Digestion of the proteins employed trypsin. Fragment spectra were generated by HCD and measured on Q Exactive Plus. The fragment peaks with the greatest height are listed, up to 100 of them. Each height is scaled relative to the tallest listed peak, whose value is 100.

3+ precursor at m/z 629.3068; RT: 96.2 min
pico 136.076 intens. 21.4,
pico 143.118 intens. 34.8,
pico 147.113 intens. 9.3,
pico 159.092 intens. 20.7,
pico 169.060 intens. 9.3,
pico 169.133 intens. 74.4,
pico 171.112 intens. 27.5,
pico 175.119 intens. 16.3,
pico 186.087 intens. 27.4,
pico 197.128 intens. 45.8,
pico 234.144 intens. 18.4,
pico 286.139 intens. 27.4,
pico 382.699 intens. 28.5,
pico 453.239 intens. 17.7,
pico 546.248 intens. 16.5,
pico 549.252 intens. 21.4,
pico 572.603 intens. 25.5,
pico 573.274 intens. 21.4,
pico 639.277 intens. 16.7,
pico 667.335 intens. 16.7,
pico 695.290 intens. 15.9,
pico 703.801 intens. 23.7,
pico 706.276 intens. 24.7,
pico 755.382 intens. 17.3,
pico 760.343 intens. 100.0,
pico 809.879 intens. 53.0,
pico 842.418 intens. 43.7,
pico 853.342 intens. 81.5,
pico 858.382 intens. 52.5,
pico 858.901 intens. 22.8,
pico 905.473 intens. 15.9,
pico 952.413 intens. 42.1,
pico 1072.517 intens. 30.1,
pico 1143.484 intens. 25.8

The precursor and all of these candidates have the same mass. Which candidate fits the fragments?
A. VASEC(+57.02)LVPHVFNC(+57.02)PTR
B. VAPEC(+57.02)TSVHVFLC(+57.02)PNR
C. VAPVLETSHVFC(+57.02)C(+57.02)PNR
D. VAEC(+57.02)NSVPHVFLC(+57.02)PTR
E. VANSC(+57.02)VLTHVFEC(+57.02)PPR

VAPVLETSHVFC(+57.02)C(+57.02)PNR, choice C. A count of matched b and y ions gives 2 for A, 6 for B, 10 for C, 3 for D and 2 for E.

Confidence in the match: confident, 99%
Fragment ions: 175.119: y1 | 546.248: y4 | 706.276: y5 | 853.342: y6 | 952.413: y7 | 639.277: y10²⁺ | 703.801: y11²⁺ | 760.343: y12²⁺ | 809.879: y13²⁺ | 572.603: y14³⁺ | 171.112: b2 | 695.290: y11-NH3²⁺ | 143.118: a2 | 169.133: int. PV-CO | 197.128: int. PV